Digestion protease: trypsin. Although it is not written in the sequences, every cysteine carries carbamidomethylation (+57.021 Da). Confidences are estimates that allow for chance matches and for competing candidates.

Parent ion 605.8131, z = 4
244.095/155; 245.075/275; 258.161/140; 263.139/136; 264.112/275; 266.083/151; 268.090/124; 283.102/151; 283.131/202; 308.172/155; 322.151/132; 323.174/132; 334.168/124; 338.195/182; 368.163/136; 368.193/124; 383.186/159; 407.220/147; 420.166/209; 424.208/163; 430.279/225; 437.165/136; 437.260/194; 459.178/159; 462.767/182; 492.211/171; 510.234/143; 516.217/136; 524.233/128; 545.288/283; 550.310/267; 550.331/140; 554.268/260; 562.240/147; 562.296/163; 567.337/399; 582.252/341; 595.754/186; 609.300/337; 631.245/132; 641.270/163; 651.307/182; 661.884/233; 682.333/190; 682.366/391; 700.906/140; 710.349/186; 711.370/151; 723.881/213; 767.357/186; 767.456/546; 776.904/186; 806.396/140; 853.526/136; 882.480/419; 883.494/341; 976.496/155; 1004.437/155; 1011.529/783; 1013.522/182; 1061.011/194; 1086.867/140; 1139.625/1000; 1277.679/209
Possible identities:
  GLLGGEAWSSWHKEDSIHVGVR 90%
Modifications: none
Precursor mass error: +8.3 ppm
Backbone bonds with an ion: 6 of 21
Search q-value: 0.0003
Residues whose order the peaks leave open: G1-H12, S16-I17, V19-R22
Fragment annotation: {"430.279": "y4", "567.337": "y5", "767.456": "y7", "882.480": "y8", "1011.529": "y9", "1139.625": "y10", "550.310": "y5-NH3", "244.095": "GGE internal", "510.234": "HKED internal"}